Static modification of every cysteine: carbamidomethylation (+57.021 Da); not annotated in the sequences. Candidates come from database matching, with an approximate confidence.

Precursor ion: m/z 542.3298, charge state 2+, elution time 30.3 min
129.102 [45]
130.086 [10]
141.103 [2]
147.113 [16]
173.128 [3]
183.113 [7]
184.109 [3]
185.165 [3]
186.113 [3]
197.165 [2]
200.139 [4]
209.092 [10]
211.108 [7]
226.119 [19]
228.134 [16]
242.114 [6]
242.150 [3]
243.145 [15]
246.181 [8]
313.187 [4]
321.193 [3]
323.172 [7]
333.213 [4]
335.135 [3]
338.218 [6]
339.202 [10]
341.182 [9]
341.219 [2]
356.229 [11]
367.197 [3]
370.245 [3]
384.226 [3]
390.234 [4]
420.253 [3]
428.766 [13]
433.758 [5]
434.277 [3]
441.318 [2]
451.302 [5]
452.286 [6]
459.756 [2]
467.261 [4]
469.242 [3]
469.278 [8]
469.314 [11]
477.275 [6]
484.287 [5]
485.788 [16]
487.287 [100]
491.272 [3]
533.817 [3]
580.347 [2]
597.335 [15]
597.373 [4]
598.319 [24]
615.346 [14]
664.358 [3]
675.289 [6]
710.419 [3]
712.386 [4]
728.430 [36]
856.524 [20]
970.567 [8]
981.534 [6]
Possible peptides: {"INKLQPGSVK": "99%"}
Modifications: none
Chemical formula: C48H86N14O14
Theoretical neutral mass: 1082.6448 Da
Error: +0.2 ppm
Matched intensity: 84%
Backbone bonds with an ion: 9 of 9
Measured neutral mass: 1082.645 Da
Stretches of unproven order: none
Matched peaks: y5 (487.287) | y1-H2O (129.102) | y7 (728.430) | y6-NH3 (598.319) | y8 (856.524) | internal-QP (226.119) | y1 (147.113) | y9 2+ (485.788) | b2 (228.134) | internal-NK (243.145) | y6-H2O (597.335) | y6 (615.346) | y8 2+ (428.766) | b4 (469.314) | b3 (356.229) | y1-NH3 (130.086) | b3-NH3 (339.202) | internal-PGSV (341.182) | y2 (246.181) | b9 2+ (469.278) | y9 (970.567) | b2-NH3 (211.108) | internal-PGS (242.114) | b4-NH3 (452.286) | y9-NH3 2+ (477.275) | b3-H2O (338.218) | b4-H2O (451.302) | internal-NKLQ (484.287) | y4 (390.234) | y3 (333.213) | b5 (597.373) | a2 (200.139) | internal-KLQ (370.245) | y8-NH3 2+ (420.253) | internal-LQ (242.150) | precursor-NH3 2+ (533.817) | y7-H2O (710.419) | b5-NH3 (580.347) | a4 (441.318)

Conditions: Taxon: Homo sapiens. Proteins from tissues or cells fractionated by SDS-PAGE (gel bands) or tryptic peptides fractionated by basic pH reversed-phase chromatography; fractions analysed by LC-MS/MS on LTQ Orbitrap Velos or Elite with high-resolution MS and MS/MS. Experimental condition: clinical group: histologically normal; time: adult; material: gallbladder; extract: basic reversed-phase peptide fractionation; method: basic reversed-phase fractionation, LTQ Orbitrap Elite; fraction: 03. For these spectra the fragmentation method was HCD.